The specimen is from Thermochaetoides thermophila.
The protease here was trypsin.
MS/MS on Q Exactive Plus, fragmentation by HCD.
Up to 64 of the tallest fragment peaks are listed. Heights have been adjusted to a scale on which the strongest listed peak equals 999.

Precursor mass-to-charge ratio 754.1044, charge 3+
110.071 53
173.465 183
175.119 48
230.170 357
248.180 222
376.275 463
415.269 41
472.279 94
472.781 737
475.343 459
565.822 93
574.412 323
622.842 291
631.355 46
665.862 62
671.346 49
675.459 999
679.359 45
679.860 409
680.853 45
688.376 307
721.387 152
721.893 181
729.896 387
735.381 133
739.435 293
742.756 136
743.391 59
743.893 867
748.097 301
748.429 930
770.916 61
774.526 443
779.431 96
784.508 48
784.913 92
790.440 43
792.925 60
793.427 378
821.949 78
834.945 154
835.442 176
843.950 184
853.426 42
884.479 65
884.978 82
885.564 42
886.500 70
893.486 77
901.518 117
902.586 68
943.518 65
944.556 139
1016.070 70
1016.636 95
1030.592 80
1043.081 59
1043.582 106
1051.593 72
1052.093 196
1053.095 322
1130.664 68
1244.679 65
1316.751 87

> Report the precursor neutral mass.
Result 2259.291 Da; calc: (m/z − 1.00728) × 3.

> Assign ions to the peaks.
| m/z | ion |
|---|---|
| 376.275 | y1 +K[+229.1629] |
| 475.343 | y2 +V |
| 574.412 | y3 +V |
| 675.459 | y4 +T |
| 774.526 | y5 +V |
| 902.586 | y6 +Q |
| 1016.636 | y7 +N |
| 1130.664 | y8 +N |
| 1316.751 | y9 +W |
| 415.269 | b3^2+ +[+229.1629]-NK[+229.1629]Q |
| 944.556 | b4 +D |
| 472.781 | b4^2+ |
| 565.822 | b5^2+ +W |
| 1244.679 | b6 +N |
| 622.842 | b6^2+ |
| 679.860 | b7^2+ +N |
| 743.893 | b8^2+ +Q |
| 793.427 | b9^2+ +V |
| 843.950 | b10^2+ +T |
| 893.486 | b11^2+ +V |
| 885.564 | y6-17 |
| 671.346 | b7-17^2+ |
| 735.381 | b8-17^2+ |
| 784.913 | b9-17^2+ |
| 834.945 | b10-18^2+ |
| 835.442 | b10-17^2+ |
| 884.479 | b11-18^2+ |
| 884.978 | b11-17^2+ |
| 748.097 | precursor-18^3+ |
| 748.429 | precursor-17^3+ |
| 230.170 | whole tag |

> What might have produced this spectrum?
1. [+229.1629]-NK[+229.1629]QDWNNQVTVVK[+229.1629]	0.99

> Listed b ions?
b3, b4, b5, b6, b7, b8, b9, b10 and b11.